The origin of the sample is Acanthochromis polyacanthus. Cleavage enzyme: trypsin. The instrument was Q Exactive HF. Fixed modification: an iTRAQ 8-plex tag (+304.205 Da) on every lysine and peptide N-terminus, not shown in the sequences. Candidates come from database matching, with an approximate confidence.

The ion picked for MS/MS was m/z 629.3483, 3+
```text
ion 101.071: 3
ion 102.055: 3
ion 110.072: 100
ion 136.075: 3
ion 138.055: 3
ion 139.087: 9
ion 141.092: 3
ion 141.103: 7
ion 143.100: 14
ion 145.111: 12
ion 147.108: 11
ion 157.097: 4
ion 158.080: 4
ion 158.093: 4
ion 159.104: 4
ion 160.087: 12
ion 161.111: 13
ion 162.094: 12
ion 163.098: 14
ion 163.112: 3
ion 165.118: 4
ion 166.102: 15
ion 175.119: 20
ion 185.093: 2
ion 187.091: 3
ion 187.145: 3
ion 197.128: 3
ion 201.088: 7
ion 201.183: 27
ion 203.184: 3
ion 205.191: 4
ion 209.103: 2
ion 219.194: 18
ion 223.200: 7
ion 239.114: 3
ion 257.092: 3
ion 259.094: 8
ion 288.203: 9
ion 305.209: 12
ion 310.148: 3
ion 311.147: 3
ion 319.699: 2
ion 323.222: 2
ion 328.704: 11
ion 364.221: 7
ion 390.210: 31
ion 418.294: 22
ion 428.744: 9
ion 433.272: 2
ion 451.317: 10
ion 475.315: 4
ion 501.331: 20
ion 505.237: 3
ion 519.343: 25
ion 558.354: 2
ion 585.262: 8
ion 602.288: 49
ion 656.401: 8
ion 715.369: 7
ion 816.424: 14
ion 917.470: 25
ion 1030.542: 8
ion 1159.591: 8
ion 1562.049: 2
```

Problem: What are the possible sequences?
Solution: LTHAEITTLPDNTR
Estimated confidence: 0.99

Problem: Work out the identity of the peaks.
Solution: 102.055 [E immonium]; 110.072 [H immonium]; 158.093 [y1-NH3]; 175.119 [y1]; 201.088 [internal-AE]; 209.103 [internal-HA]; 239.114 [internal-TH]; 305.209 [cleaved tag]; 310.148 [internal-THA]; 319.699 [b3-H2O(2+)]; 328.704 [b3(2+)]; 364.221 [b4(2+)]; 390.210 [y3]; 418.294 [b1]; 428.744 [b5(2+)]; 501.331 [b2-H2O]; 505.237 [y4]; 519.343 [b2]; 585.262 [y5-NH3]; 602.288 [y5]; 656.401 [b3]; 715.369 [y6]; 816.424 [y7]; 917.470 [y8]; 1030.542 [y9]; 1159.591 [y10]